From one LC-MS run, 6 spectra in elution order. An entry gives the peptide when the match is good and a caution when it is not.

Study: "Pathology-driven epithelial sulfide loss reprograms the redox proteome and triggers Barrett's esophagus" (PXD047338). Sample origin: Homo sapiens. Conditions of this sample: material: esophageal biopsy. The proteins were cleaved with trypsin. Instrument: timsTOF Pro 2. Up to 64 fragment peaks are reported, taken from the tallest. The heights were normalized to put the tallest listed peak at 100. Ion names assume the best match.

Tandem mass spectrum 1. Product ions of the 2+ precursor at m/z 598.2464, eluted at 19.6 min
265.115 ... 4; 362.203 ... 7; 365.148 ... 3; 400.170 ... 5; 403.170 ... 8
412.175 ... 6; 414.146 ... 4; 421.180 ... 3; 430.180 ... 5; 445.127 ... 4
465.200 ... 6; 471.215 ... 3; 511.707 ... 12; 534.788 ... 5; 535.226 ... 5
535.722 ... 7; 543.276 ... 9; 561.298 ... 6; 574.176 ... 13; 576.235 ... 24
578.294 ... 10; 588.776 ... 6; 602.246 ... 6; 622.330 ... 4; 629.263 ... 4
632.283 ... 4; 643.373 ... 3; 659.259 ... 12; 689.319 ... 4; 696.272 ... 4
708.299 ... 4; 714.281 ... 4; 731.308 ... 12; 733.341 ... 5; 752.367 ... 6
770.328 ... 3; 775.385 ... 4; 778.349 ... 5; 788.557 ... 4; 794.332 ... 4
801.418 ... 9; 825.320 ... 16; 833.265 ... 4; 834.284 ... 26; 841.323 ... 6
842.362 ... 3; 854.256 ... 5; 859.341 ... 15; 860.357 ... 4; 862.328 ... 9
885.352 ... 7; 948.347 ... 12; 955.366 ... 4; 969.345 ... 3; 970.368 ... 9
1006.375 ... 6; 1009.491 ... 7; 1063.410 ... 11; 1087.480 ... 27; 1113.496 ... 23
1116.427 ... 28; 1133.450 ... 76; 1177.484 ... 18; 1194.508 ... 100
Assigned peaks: none made
Candidates, best first: unidentified
Precursor neutral mass: 1194.478 Da

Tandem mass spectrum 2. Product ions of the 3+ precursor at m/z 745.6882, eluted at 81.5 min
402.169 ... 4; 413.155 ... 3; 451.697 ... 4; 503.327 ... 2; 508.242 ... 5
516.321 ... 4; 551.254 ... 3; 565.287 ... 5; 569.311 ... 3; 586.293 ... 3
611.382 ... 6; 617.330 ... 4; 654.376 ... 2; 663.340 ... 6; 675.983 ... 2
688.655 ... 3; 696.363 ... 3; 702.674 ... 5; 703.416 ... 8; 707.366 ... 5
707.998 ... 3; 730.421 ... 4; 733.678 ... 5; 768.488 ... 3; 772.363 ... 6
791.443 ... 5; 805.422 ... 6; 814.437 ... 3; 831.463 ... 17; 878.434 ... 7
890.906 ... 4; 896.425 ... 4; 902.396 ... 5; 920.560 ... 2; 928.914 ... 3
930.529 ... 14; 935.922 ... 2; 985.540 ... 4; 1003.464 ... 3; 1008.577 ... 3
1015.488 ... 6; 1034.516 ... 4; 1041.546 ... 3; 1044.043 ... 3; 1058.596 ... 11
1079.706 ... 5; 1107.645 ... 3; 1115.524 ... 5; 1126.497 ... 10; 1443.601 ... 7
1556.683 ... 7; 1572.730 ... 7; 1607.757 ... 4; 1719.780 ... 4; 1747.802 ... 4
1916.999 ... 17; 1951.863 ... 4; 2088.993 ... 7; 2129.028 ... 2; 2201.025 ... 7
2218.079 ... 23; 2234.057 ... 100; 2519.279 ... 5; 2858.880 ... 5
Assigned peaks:
  516.321 y5
  791.443 y7
  1034.516 y9
  707.998 y19³⁺
  551.254 b5
  402.169 b7²⁺
  902.396 b8
  451.697 b8²⁺
  1015.488 b9
  508.242 b9²⁺
  1719.780 b15
  2088.993 b19
  1126.497 b10-H2O
Candidates, best first:
* LGEHNIDVLEGNEQFINAAK plus an aluminium ion in place of three protons (+23.958 Da), site not determined, probability 0.40
* another sequence or form, probability 0.60
Precursor neutral mass: 2234.043 Da

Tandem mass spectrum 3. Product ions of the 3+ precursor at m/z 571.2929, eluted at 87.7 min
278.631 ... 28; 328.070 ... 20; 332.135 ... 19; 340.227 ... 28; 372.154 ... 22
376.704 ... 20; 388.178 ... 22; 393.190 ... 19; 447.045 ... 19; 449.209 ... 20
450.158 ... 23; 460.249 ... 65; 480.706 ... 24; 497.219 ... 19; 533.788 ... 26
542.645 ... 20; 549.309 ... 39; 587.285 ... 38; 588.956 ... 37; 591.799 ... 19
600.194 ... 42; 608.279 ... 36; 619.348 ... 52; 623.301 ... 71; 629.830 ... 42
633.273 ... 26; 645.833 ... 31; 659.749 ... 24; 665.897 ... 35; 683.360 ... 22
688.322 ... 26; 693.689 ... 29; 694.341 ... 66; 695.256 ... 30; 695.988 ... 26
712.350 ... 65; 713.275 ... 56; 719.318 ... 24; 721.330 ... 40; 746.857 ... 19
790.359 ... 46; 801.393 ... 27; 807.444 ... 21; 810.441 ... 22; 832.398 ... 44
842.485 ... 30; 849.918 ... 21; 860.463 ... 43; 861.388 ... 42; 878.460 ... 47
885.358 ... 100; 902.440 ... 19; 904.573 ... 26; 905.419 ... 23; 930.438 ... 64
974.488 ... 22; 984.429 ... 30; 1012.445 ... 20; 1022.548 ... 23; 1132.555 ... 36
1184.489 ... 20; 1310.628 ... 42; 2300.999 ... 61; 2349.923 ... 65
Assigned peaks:
  460.249 y4
  623.301 y5
  694.341 y6
  878.460 y8
  905.419 b9
  860.463 y8-H2O
Candidates, best first:
* IINEPTAAAIAYGLDR with an aluminium ion in place of three protons (+23.958 Da); the site is not settled, probability 0.40
* another sequence or form, probability 0.60
Precursor neutral mass: 1710.857 Da

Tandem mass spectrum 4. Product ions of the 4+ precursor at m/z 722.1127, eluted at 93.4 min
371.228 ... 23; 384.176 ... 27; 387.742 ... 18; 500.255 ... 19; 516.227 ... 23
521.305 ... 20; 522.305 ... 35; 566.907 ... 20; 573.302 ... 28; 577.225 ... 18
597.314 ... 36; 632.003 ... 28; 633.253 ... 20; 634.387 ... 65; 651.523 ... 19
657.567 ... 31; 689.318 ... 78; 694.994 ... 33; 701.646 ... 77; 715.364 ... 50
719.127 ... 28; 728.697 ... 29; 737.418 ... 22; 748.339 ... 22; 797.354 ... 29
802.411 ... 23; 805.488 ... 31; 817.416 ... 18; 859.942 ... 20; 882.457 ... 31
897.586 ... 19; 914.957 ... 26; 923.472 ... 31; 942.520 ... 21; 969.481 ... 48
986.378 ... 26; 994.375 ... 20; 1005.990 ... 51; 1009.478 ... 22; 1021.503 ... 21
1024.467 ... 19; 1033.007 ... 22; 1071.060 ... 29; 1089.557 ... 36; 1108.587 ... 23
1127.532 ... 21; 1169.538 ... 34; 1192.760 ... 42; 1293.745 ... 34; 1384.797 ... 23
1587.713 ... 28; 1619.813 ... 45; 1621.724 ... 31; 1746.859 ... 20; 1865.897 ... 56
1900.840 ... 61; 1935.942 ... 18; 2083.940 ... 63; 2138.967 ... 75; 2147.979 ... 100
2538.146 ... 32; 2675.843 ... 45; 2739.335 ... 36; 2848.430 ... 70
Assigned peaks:
  521.305 y4
  634.387 y5
  573.302 y16³⁺
  923.472 y17²⁺
  371.228 b3
  597.314 b5
  882.457 b8
  969.481 b9
  1865.897 b18
  2138.967 b21
  2739.335 b26
  914.957 y17-NH3²⁺
Candidates, best first:
* KIEPELDGSAQVTSHDASTN[Deamidated]GLINFIK, probability 0.55
* KIEPELDGSAQ[Deamidated]VTSHDASTNGLINFIK, probability 0.25
* KIEPELDGSAQVTSHDASTNGLINFIK with an M+1 precursor, probability 0.10
* another sequence or form, probability 0.10
Protein: Glucose-6-phosphate isomerase (GPI, P06744)
Precursor neutral mass: 2884.422 Da

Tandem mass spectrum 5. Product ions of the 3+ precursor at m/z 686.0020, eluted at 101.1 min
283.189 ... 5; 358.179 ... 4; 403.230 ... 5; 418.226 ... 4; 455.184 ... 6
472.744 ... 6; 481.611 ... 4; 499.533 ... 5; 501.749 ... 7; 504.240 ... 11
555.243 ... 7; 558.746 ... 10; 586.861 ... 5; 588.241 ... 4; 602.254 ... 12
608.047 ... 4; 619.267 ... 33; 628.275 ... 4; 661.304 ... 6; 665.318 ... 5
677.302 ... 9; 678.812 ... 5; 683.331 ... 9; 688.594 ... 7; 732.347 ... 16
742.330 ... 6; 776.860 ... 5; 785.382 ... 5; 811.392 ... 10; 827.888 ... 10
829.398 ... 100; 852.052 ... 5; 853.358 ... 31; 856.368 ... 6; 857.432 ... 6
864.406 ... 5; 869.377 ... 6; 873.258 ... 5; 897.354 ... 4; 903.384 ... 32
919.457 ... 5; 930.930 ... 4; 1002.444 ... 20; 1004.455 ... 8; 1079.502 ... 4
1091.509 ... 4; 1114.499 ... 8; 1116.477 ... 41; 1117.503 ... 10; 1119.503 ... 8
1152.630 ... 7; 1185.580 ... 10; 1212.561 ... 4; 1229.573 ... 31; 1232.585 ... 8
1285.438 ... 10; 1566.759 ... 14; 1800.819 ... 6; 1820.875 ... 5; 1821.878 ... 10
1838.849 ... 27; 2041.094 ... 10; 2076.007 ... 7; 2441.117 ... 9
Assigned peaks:
  1566.759 y14
  919.457 y17²⁺
  403.230 b4
  903.384 b8
  1002.444 b9
  1116.477 b10
  1229.573 b11
  1820.875 y17-NH3
  1212.561 b11-NH3
  1821.878 y17-NH3 13C
Candidates, best first:
* AFLASPEYVNLPINGNGKQ, carrying an aluminium ion in place of three protons (+23.958 Da) at an undetermined site, probability 0.40
* another sequence or form, probability 0.60
Precursor neutral mass: 2054.984 Da

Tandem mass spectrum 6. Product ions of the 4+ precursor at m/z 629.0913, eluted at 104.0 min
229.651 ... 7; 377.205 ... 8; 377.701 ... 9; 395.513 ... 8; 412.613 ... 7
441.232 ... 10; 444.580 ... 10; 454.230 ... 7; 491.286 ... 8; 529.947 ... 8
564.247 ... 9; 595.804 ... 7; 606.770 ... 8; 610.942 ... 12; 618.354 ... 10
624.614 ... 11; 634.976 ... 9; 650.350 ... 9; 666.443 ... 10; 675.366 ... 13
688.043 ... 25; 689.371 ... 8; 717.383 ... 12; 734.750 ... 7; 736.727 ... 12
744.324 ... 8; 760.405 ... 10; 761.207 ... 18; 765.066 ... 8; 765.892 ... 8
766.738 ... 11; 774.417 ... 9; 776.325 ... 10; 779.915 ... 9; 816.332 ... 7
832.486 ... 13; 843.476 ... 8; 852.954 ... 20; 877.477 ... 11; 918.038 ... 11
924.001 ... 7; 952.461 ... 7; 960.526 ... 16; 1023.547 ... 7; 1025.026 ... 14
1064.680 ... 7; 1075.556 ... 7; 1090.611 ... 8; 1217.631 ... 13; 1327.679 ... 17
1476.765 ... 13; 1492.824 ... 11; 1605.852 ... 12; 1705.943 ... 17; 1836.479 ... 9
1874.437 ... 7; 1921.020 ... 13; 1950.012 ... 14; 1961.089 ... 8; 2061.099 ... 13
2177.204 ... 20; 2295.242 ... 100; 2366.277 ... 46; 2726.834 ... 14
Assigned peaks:
  377.205 y3
  832.486 y7
  960.526 y8
  1217.631 y10
  1605.852 y13
  852.954 y14²⁺
  2061.099 y17
  736.727 y18³⁺
  2295.242 y19
  2366.277 y20
  675.366 b17³⁺
Candidates, best first:
* FASFIDKVQFLEQQN[Deamidated]KVLETK, probability 0.90
Calculated mass: 2512.3213 Da
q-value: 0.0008
Protein: Keratin, type II cytoskeletal 4 (KRT4, P19013)
Precursor neutral mass: 2512.336 Da
Residues the ladder does not order: I5-K7, Q9-L11, E12-Q13, N15-V17, E19-K21